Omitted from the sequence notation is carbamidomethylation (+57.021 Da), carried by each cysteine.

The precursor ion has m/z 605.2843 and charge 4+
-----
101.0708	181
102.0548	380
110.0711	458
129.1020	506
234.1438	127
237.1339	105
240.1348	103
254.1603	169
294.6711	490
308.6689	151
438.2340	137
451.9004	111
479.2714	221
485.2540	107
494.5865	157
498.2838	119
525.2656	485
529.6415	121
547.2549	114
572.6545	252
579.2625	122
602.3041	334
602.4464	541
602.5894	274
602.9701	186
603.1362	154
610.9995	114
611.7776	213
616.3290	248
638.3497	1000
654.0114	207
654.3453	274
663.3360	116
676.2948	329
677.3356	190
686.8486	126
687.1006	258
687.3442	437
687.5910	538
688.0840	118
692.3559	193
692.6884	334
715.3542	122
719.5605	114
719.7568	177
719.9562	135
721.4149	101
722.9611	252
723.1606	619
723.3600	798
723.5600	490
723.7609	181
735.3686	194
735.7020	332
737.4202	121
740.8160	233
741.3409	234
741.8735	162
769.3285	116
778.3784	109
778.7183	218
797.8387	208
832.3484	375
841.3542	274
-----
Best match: KQGQHQQEEEEEGGSVLSGFSK
Estimated confidence: 0.99
Modifications: none; Error: -0.6 ppm; Intensity explained: 33%; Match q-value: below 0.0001; Neutral mass: 2417.108 Da
Peak annotations:
* 234.1438 = y(2)
* 438.2340 = y(4)
* 525.2656 = y(5)
* 638.3497 = y(6)
* 737.4202 = y(7)
* 547.2549 = b(9) 2+
* 611.7776 = b(10) 2+
* 676.2948 = b(11) 2+
* 740.8160 = b(12) 2+
* 769.3285 = b(13) 2+
* 797.8387 = b(14) 2+
* 841.3542 = b(15) 2+
* 129.1020 = y(1)-H2O
* 240.1348 = b(2)-NH3
* 832.3484 = b(15)-H2O 2+
* 101.0708 = immonium Q
* 102.0548 = immonium E
* 110.0711 = immonium H

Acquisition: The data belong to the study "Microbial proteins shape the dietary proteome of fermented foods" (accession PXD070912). Sample details: material: tempeh; extract: SDS lysate, S-Trap tryptic peptides. Protease for the digest: trypsin. Instrument: Orbitrap Exploris 480; fragmentation: HCD.